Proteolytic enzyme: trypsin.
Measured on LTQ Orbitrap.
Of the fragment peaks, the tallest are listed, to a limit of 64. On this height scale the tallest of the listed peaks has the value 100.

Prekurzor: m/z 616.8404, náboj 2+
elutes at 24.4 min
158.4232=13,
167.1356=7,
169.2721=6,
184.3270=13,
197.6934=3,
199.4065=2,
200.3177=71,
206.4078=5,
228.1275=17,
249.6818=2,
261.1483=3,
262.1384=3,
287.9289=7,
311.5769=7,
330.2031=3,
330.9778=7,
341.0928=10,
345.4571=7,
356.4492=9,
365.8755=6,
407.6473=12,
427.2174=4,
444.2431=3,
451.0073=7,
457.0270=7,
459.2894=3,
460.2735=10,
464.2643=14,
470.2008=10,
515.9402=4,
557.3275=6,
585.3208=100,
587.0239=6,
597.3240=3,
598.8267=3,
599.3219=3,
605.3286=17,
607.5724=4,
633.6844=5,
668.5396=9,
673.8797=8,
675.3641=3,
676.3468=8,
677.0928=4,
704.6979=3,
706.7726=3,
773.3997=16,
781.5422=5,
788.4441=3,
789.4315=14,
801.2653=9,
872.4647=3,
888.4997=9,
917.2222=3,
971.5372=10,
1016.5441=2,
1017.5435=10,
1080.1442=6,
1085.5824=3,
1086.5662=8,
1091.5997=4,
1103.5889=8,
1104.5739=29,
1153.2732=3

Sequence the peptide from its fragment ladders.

The precursor ion at m/z 616.8404 carries charge 2+, so its neutral mass is 1231.666 Da.

y ions in order from the C-terminus, measured from water plus a proton (19.018):
y2 262.1384: +243.1206 = a mass that would fit D + K, or G + W, or R + S
y4 460.2735: +198.1351 = a mass that would fit V + V
y6 676.3468: +216.0733 = a mass that would fit C + L/I, or D + T, or E + S
y7 789.4315: +113.0847 = L/I
y8 888.4997: +99.0682 = V
y9 1017.5435: +129.0438 = E
y10 1104.5739: +87.0304 = S
Going from the last y ion to the whole peptide (MH+): 128.10 = K

b series, reading in from the N-terminus, initial value a proton (1.007):
b? 444.2431: +443.2358 = a gap that this step does not resolve
b? 557.3275: +113.0844 = L/I
b? 773.3997: +216.0722 = a mass that would fit D + T, or E + S
b? 872.4647: +99.0650 = V
b? 971.5372: +99.0725 = V
b? 1086.5662: +115.0290 = a mass that would fit D
How far from the last b ion to MH+ minus water? 128.10 = K

Result: KSEVL{216.0722}VV{115.0290}K, incomplete where a mass is shown. L = Leu or Ile.

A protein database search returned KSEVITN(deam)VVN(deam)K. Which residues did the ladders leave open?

216.0722 Da is TN(deam), whose residues add up to 216.075.
115.0290 Da is N(deam), whose residues add up to 115.027.
The whole peptide comes to 1231.666 Da, against 1231.666 measured.

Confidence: confident, 98%
Assigned peaks: y2 at 262.14 | y4 at 460.27 | y6 at 676.35 | y7 at 789.43 | y8 at 888.50 | y9 at 1017.54 | y10 at 1104.57 | b4 at 444.24 | b5 at 557.33 | b7 at 773.40 | b8 at 872.46 | b9 at 971.54 | b10 at 1086.57 | b4-NH3 at 427.22